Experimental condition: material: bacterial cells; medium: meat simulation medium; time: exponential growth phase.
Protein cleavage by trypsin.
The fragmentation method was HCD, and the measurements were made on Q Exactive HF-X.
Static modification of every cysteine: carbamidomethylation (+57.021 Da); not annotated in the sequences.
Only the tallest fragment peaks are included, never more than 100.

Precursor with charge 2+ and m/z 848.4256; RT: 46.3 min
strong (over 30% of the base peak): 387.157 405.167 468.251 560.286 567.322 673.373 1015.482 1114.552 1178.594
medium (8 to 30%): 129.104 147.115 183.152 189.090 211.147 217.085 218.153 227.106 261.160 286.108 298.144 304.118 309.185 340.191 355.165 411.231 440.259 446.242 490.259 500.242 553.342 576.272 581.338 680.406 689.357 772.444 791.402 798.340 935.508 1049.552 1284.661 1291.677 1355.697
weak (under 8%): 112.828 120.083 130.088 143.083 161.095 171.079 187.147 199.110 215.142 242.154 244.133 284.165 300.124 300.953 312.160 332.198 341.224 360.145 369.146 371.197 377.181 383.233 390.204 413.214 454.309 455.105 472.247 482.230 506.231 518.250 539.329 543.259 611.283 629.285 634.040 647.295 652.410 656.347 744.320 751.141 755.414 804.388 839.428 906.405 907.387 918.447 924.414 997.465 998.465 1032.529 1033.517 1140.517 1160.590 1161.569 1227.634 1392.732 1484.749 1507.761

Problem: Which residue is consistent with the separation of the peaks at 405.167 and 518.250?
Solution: They sit 113.083 apart, and that matches leucine or isoleucine (L/I) (residue mass 113.084).

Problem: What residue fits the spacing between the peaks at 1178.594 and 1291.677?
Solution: It works out to 113.083, which fits leucine or isoleucine (L/I) (residue mass 113.084).

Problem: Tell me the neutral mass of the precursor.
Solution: Computed: 1694.837 Da. Method: (m/z − 1.00728) × 2.

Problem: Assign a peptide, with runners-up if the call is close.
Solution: {"STDTIENYVINNANK": "firm"}

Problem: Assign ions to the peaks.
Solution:
  129.104 y1-H2O
  130.088 y1-NH3
  147.115 y1
  161.095 a2
  171.079 b2-H2O
  187.147 internal-TI-CO
  189.090 b2
  215.142 internal-TI
  217.085 internal-TD
  244.133 y2-NH3
  261.160 y2
  286.108 b3-H2O
  304.118 b3
  332.198 y3
  387.157 b4-H2O
  405.167 b4
  446.242 y4
  490.259 a5
  500.242 b5-H2O
  506.231 internal-ENYV
  518.250 b5
  543.259 y5-NH3
  560.286 y5
  629.285 b6-H2O
  647.295 b6
  656.347 y6-NH3
  673.373 y6
  744.320 b7-NH3
  755.414 y7-NH3
  772.444 y7
  906.405 b8-H2O
  907.387 b8-NH3
  924.414 b8
  935.508 y8
  1032.529 y9-NH3
  1049.552 y9
  1160.590 y10-H2O
  1161.569 y10-NH3
  1178.594 y10
  1291.677 y11
  1392.732 y12
  1507.761 y13
Probable co-eluting peptide: IPEAGIVPNDLGEGDAK, 2+, precursor 847.95. Ions: b2 211.147, y2 218.153, b3 340.191, y4 390.204, b4 411.231, b5 468.251, y6 576.272, b6 581.338, b7 680.406, y7 689.357, y8 804.388, y10 1015.482, y11 1114.552, y12 1227.634, y13 1284.661, y14 1355.697, y15 1484.749